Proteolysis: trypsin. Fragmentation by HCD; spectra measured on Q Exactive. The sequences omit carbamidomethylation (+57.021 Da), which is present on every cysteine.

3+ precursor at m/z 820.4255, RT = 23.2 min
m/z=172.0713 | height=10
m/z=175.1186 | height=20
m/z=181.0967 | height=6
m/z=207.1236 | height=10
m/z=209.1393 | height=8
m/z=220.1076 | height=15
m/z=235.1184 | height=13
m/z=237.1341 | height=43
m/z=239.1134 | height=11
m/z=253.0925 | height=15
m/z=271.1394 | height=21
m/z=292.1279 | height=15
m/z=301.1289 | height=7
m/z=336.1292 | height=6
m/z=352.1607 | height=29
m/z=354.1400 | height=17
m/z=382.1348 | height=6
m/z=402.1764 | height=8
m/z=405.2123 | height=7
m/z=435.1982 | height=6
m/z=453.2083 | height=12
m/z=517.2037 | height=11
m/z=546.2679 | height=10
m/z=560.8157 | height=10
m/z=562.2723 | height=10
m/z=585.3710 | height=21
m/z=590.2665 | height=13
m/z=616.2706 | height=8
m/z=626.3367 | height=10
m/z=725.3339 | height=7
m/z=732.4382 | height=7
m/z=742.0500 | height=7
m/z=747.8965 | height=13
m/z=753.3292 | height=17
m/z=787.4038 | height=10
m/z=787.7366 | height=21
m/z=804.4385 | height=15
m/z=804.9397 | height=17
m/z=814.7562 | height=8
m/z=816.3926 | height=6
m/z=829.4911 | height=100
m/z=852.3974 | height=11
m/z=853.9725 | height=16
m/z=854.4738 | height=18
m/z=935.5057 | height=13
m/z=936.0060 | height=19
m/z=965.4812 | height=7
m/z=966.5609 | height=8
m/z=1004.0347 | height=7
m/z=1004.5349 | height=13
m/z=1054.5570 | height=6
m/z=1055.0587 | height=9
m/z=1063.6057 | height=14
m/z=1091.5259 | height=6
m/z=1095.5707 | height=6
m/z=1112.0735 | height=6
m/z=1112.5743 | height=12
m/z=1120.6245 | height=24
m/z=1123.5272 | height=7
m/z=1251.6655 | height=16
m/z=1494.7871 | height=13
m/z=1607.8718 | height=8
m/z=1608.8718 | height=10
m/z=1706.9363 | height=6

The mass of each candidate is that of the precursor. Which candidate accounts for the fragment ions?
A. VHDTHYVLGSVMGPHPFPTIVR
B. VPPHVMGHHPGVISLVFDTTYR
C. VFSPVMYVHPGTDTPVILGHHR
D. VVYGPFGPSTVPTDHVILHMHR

A, VHDTHYVLGSVMGPHPFPTIVR. Matched b and y fragment ions: 26 for A, 2 for B, 3 for C and 1 for D.

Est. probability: 99%
Peak identities: 175.1186 [y1], 585.3710 [y5], 732.4382 [y6], 829.4911 [y7], 1063.6057 [y9], 1120.6245 [y10], 560.8157 [y10^2], 1251.6655 [y11], 626.3367 [y11^2], 1494.7871 [y14], 747.8965 [y14^2], 1607.8718 [y15], 804.4385 [y15^2], 1706.9363 [y16], 853.9725 [y16^2], 935.5057 [y17^2], 1004.0347 [y18^2], 1054.5570 [y19^2], 1112.0735 [y20^2], 787.4038 [y21^3], 237.1341 [b2], 352.1607 [b3], 453.2083 [b4], 590.2665 [b5], 753.3292 [b6], 852.3974 [b7], 965.4812 [b8], 435.1982 [b4-H2O], 1091.5259 [b10-H2O], 546.2679 [b10-H2O^2], 209.1393 [a2], 562.2723 [a5], 725.3339 [a6], 814.7562 [prec-NH3^3], 207.1236 [int. PH-CO], 235.1184 [int. PH], 239.1134 [int. TH], 253.0925 [int. HD], 301.1289 [int. HY], 336.1292 [int. HDT-H2O], 354.1400 [int. HDT], 402.1764 [int. THY], 517.2037 [int. DTHY], 787.7366 [y21^3 M+1], 804.9397 [y15^2 M+1], 854.4738 [y16^2 M+1], 936.0060 [y17^2 M+1], 1004.5349 [y18^2 M+1], 1055.0587 [y19^2 M+1], 1112.5743 [y20^2 M+1], 1608.8718 [y15 M+1]